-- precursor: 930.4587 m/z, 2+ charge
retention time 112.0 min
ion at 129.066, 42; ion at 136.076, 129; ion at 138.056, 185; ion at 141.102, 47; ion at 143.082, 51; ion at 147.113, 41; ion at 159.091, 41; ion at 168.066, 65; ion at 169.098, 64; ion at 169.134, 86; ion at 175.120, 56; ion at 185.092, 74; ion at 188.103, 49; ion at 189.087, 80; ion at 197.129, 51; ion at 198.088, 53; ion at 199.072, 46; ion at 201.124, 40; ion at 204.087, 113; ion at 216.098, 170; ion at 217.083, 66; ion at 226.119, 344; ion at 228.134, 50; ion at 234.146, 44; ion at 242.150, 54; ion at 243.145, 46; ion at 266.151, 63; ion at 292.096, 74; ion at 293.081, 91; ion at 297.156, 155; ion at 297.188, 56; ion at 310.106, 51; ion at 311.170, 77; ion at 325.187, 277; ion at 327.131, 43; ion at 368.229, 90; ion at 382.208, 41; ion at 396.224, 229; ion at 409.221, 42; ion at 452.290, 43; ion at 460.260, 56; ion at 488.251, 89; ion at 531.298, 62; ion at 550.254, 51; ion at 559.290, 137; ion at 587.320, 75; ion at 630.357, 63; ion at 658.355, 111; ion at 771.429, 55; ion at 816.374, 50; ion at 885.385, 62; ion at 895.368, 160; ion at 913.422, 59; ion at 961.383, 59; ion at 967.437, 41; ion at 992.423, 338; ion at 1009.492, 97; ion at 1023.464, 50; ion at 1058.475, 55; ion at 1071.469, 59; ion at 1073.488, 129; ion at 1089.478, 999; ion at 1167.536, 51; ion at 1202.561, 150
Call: APQVYVLPPPEEEM[+31.9898]TK
ID confidence: 0.85
Monoisotopic mass: 1858.9023 Da
Precursor error: +0.3 ppm
Explained intensity: 58%
Neutral mass: 1858.903 Da
Order not shown by the fragments: A1-P2, P10-T15
Ion assignments: y9+ = 1089.478 | PQ internal = 226.119 | y8+ = 992.423 | PQV internal = 325.187 | b4+ = 396.224 | y7+ = 895.368 | b3+ = 297.156 | y10+ = 1202.561 | b5+ = 559.290 | immonium Y = 136.076 | b6+ = 658.355 | EM[+31.9898] internal = 293.081 | a4+ = 368.229 | PQVY internal = 488.251 | PQVYV internal = 587.320 | b2+ = 169.098 | a6+ = 630.357 | y9-H2O+ = 1071.469 | PPPEE internal = 550.254 | QV internal = 228.134 | a2+ = 141.102 | y1+ = 147.113

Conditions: The sample was digested using trypsin. MS2 spectra: HCD, acquired on Q Exactive HF.